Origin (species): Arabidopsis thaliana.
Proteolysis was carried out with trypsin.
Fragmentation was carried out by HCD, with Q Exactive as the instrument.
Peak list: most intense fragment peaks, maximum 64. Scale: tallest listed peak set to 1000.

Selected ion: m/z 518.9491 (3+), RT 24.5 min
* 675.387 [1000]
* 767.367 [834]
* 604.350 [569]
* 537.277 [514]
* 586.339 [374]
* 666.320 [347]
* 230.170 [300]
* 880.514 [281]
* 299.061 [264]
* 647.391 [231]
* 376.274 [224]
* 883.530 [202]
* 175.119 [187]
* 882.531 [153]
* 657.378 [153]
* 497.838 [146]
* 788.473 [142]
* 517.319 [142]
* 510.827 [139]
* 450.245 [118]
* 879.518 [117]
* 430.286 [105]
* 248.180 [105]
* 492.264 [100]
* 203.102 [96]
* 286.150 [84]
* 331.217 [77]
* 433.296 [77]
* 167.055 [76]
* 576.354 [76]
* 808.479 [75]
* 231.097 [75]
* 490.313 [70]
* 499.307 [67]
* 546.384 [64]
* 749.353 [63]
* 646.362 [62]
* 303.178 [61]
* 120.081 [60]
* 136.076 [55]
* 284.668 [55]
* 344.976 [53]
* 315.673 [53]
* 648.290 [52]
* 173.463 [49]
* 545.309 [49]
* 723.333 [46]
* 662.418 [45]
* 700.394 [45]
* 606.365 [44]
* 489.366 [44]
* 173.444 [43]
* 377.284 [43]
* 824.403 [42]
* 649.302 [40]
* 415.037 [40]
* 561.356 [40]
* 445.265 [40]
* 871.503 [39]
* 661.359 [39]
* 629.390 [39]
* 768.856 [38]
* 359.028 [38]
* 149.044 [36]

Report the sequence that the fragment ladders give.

The uncharged mass of the precursor at m/z 518.9491 (3+) is 1553.825 Da.

y ladder from the C-terminus, baseline water + proton = 19.018:
y1 175.119: +156.101 = R
y2 303.178: +128.059 = Q
y3 450.245: +147.067 = F
y4 537.277: +87.032 = S
y5 666.320: +129.043 = E
y6 767.367: +101.047 = T
The last y ion falls 787.47 short of MH+, which corresponds to a gap of unknown composition

b ladder, read from the N-terminal end, beginning with a proton (1.007):
b1 331.217: +330.210 = T with the terminal +229.16
b2 430.286: +99.069 = V
b3 517.319: +87.033 = S
b4 604.350: +87.031 = S
b5 675.387: +71.037 = A
b6 788.473: +113.086 = L/I

(tmt)-TVSSAITESFQR is the matched peptide, and its calculated mass is 1553.825 Da. Note that the steps do not separate L from I.

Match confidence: 99%
Annotation: immonium F (120.081), y1 (175.119), internal TE-CO (203.102), intact tag (230.170), internal TE (231.097), y2-NH3 (286.150), y2 (303.178), b1 (331.217), b2 (430.286), y3 (450.245), b3-H2O (499.307), b3 (517.319), y4 (537.277), a4 (576.354), b4-H2O (586.339), b4 (604.350), a5 (647.391), b5-H2O (657.378), y5 (666.320), b5 (675.387), y6-H2O (749.353), y6 (767.367), b6 (788.473), b7-H2O (871.503)